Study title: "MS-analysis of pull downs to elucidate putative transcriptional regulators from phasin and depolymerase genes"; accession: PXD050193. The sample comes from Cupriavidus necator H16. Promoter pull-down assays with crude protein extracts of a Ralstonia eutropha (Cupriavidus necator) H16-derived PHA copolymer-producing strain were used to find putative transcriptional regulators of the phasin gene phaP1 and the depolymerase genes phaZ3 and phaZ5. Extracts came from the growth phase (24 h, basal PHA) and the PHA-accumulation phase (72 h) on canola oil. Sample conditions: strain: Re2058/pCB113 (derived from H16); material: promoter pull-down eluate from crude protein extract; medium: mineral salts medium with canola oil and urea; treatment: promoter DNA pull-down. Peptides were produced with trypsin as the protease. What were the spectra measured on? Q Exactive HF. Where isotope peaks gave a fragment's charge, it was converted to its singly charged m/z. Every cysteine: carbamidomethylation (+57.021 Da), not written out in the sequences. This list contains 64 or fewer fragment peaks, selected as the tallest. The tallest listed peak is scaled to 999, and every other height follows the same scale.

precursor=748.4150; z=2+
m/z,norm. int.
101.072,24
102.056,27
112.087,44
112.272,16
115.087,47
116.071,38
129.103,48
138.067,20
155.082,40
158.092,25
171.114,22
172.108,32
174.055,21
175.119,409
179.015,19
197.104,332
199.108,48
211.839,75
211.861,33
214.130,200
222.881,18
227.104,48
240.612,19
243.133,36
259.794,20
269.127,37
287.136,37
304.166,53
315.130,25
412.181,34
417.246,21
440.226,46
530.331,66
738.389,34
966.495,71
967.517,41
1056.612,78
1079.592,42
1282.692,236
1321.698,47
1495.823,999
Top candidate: GRPEGQIVEIIER
Probability correct: 99%
Modifications: none
Chemical formula: C64H110N20O21
Mass error: +0.0 ppm
Intensity explained: 85%
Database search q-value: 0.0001
Precursor neutral mass: 1494.815 Da
What each peak is: 175.119 is y1, 304.166 is y2, 417.246 is y3, 530.331 is y4, 1056.612 is y9, 1282.692 is y11, 214.130 is b2, 440.226 is b4, 738.389 is b7, 966.495 is b9, 1079.592 is b10, 1321.698 is b12, 158.092 is y1-NH3, 287.136 is y2-NH3, 197.104 is b2-NH3, 1495.823 is prec, 199.108 is PE-CO internal, 227.104 is PE internal, 243.133 is EI internal, 315.130 is EGQ internal, 412.181 is PEGQ internal, 101.072 is immonium Q, 102.056 is immonium E, 112.087 is immonium R-NH3